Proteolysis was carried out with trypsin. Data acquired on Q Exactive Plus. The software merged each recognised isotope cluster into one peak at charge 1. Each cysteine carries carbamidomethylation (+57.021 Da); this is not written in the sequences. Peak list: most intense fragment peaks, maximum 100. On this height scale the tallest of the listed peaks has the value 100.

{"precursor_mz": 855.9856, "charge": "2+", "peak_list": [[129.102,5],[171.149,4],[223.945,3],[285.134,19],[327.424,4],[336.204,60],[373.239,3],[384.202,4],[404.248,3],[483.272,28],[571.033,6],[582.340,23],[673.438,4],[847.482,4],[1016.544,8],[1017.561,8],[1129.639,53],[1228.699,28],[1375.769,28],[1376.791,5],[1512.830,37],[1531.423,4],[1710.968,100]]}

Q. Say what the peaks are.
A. 404.248 [y4]; 673.438 [y6]; 1016.544 [y9]; 1129.639 [y10]; 1228.699 [y11]; 1375.769 [y12]; 1512.830 [y13]; 336.204 [b3]; 483.272 [b4]; 582.340 [b5]; 129.102 [y1-H2O]; 171.149 [a2]; 847.482 [p-NH3^2]; 1710.968 [p]; 285.134 [internal HF]; 384.202 [internal VHF]

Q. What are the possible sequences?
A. VVHFVLNNDRLTGVK (prob. 99%)

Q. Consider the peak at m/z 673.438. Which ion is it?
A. m/z 673.438 is identified as y6, representing the last 6 residues (RLTGVK), charge 1+.

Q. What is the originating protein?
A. Uncharacterized protein (NVIE_014240, A0A060HGA7), residues 279 to 293.

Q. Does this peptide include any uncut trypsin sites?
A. 1; cleavage was missed after R10.